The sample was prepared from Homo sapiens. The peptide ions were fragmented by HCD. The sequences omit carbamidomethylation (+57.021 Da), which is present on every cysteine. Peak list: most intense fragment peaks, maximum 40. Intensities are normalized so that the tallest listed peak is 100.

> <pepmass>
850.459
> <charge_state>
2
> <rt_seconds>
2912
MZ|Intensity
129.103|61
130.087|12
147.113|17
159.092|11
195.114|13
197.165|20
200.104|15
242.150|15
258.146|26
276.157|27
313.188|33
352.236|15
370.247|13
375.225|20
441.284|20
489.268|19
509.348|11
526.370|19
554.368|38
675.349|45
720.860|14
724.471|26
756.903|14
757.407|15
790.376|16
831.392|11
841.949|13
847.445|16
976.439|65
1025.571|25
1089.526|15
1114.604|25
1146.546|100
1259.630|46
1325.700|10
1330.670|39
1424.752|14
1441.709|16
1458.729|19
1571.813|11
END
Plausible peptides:
1) KIQALGLGEDWNVEK | 0.99
Mods: none | Chemical formula: C76H122N20O24 | Matched intensity: 87% | Bonds covered: 13 of 14 | Species: Homo sapiens | Measured neutral mass: 1698.903 Da | Residues whose order the peaks leave open: G8-E9
Peak labels:
y1	147.113
y2	276.157
y3	375.225
y4	489.268
y5	675.349
y6	790.376
y8	976.439
y9	1089.526
y10	1146.546
y11	1259.630
y12	1330.670
y13	1458.729
y14	1571.813
b3	370.247
b4	441.284
b5	554.368
b7	724.471
b10	1025.571
b12	1325.700
b13	1424.752
y1-H2O	129.103
y1-NH3	130.087
y2-H2O	258.146
y13-NH3	1441.709
y13-H2O++	720.860
b3-H2O	352.236
a5	526.370
parent-NH3++	841.949
internal QA	200.104
internal IQ	242.150
internal IQA	313.188
imm W	159.092